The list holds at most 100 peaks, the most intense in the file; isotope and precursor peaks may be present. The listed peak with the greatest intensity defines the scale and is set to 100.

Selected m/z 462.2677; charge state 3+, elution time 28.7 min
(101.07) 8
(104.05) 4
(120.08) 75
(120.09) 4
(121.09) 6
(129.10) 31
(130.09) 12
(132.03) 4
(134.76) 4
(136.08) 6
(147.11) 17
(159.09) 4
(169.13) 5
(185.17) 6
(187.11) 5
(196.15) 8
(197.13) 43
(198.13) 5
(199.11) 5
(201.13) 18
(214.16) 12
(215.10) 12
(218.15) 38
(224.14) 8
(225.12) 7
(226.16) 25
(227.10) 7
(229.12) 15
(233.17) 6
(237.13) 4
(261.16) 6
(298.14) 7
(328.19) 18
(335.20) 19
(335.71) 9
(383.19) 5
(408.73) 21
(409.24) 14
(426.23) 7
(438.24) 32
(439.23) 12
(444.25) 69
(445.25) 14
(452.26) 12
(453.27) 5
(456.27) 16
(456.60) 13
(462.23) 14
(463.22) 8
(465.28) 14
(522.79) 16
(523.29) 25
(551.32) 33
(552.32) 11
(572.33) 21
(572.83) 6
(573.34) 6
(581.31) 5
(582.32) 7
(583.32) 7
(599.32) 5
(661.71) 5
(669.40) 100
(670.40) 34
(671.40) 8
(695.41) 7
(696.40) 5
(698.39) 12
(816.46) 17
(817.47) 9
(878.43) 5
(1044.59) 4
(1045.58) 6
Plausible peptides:
* QLVDLFPKPEAK (secure, 99%)
Molecular formula: C65H105N15O18
Calculated monoisotopic mass: 1383.7762 Da
Backbone bonds with an ion: 8 of 11
From protein: Thiosulfate reductase (C3Y92_16355, A0A4P6HN92)
Neutral mass: 1383.781 Da
Stretches of unproven order: Q1-V3, P9-E10
Assignments:
a1: 101.07
immonium F: 120.08
immonium F+i: 121.09
y1-18: 129.10
y1-17: 130.09
y1: 147.11
internal-VD-28: 187.11
internal-PE-28: 199.11
y2-17: 201.13
a2: 214.16
internal-VD: 215.10
y2: 218.15
b2-18: 224.14
b2-17: 225.12
internal-PK: 226.16
internal-PE: 227.10
internal-DL: 229.12
internal-LF-28: 233.17
internal-LF: 261.16
internal-PEA: 298.14
internal-LVD: 328.19
y6^2: 335.20
y6^2+i: 335.71
y7^2: 408.73
y7^2+i: 409.24
y4-18: 426.23
b4-18: 438.24
y4: 444.25
y4+i: 445.25
prec-18^3: 456.27
prec-18^3+i: 456.60
y8^2: 465.28
y9^2: 522.79
internal-PKPEA: 523.29
b5-18: 551.32
b5-18+i: 552.32
y5: 572.33
y5+i: 573.34
y6: 669.40
y6+i: 670.40
y6+2i: 671.40
b6-18: 698.39
y7: 816.46
y9: 1044.59

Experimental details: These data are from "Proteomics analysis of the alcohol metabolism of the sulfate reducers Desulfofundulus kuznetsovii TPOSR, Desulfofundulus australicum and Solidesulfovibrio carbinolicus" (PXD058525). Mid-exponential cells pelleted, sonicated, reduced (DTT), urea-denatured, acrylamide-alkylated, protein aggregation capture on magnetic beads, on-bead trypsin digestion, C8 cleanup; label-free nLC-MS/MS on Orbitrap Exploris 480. Conditions of this sample: material: cells; genotype: wild type; treatment: electron donor: methanol; dose: 20 mM; medium: sulfate basal medium with cobalt and vitamin B12; time: mid-exponential phase. The digestion used trypsin. The instrument in this experiment was Orbitrap Exploris 480; ions were fragmented by HCD.